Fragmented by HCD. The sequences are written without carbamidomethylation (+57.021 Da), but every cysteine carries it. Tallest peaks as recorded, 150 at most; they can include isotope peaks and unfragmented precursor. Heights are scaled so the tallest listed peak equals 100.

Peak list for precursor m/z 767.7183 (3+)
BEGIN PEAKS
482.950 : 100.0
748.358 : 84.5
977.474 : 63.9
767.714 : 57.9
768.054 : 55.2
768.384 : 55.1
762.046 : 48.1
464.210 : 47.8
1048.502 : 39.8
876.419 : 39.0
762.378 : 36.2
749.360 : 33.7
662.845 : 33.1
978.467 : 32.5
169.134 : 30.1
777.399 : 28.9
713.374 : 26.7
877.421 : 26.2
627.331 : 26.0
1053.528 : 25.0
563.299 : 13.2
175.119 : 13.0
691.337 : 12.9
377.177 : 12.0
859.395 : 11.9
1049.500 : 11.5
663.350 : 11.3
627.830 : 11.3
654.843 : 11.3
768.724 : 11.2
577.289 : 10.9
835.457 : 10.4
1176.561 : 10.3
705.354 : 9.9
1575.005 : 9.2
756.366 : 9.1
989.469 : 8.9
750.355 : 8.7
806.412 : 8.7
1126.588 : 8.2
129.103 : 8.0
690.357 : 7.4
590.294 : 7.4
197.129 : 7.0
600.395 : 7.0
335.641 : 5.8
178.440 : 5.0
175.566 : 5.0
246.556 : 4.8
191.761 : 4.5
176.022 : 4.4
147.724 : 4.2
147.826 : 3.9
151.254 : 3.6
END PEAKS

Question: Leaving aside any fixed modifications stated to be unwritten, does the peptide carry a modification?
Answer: Modifications to report: none.

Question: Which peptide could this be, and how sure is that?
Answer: PVKNKEINSDQATQGNISSDR
Estimated probability: 99%
Not ruled out: none found

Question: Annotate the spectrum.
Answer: [(169.134, "a2"), (175.119, "y1"), (197.129, "b2"), (377.177, "y3"), (464.210, "y4"), (563.299, "b10++"), (577.289, "y5"), (627.331, "b11++"), (627.830, "b11++ M+1"), (662.845, "b12++"), (663.350, "b12++ M+1"), (691.337, "y6"), (713.374, "b13++"), (748.358, "y7"), (749.360, "y7 M+1"), (762.046, "precursor-NH3+++"), (762.378, "precursor-NH3+++ M+1"), (767.714, "precursor+++"), (768.054, "precursor+++ M+1"), (768.384, "precursor+++ M+2"), (768.724, "precursor+++ M+3"), (777.399, "b14++"), (859.395, "y8-NH3"), (876.419, "y8"), (877.421, "y8 M+1"), (977.474, "y9"), (1048.502, "y10"), (1049.500, "y10 M+1"), (1176.561, "y11")]

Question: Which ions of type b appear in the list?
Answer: b2, b10, b11, b12, b13 and b14.

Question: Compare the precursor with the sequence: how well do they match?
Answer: The m/z should be 767.7192 in theory, so the error is -1.1 ppm.

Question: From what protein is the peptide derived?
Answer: Sister chromatid cohesion protein PDS5 homolog A (PDS5A, Q29RF7), residues 1215 to 1235.